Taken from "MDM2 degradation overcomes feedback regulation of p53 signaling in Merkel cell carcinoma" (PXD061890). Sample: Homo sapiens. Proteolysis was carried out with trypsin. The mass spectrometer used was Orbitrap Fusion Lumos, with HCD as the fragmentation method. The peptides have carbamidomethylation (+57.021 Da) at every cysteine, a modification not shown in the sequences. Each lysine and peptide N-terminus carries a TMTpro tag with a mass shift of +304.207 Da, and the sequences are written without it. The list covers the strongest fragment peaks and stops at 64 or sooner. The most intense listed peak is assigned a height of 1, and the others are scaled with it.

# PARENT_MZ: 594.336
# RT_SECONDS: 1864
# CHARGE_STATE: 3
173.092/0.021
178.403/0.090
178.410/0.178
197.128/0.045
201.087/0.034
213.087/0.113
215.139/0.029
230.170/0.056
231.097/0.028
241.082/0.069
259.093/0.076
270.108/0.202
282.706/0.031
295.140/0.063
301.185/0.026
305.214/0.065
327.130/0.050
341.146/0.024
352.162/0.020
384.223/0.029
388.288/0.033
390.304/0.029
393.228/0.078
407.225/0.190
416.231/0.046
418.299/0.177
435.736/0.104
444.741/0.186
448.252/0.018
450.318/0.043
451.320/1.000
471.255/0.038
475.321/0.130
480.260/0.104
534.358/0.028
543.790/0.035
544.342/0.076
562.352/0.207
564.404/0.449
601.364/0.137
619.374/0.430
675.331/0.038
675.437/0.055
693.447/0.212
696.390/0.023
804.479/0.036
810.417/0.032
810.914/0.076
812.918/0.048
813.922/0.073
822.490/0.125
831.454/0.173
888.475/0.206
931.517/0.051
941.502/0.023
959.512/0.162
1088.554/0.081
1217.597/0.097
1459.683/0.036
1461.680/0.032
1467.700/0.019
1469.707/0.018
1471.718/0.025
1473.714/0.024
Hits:
1. LGSGPDGAEEIK - 99%
Molecular formula: C65[13C]14H131N15[15N]4O26 | Share of listed intensity explained: 71% | Bonds covered: 10 of 11 | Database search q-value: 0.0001 | Protein's organism: Homo sapiens | Precursor neutral mass: 1779.986 Da | Order taken from the database: P5-D6
Fragment assignments:
int(AE-CO): 173.092
int(AE): 201.087
int(PD): 213.087
int(EE-CO): 231.097
int(EE-H2O): 241.082
int(EE): 259.093
int(GPD): 270.108
y2 2+: 282.706
cleaved tag: 305.214
int(GPDG): 327.130
int(PDGA): 341.146
a1: 390.304
b1: 418.299
y1: 451.320
b2: 475.321
a3: 534.358
b3-H2O: 544.342
b3: 562.352
y2: 564.404
b4-H2O: 601.364
b4: 619.374
y3-H2O: 675.437
y3: 693.447
y4-H2O: 804.479
y4: 822.490
b6: 831.454
b7: 888.475
a8: 931.517
b8-H2O: 941.502
b8: 959.512
b9: 1088.554
b10: 1217.597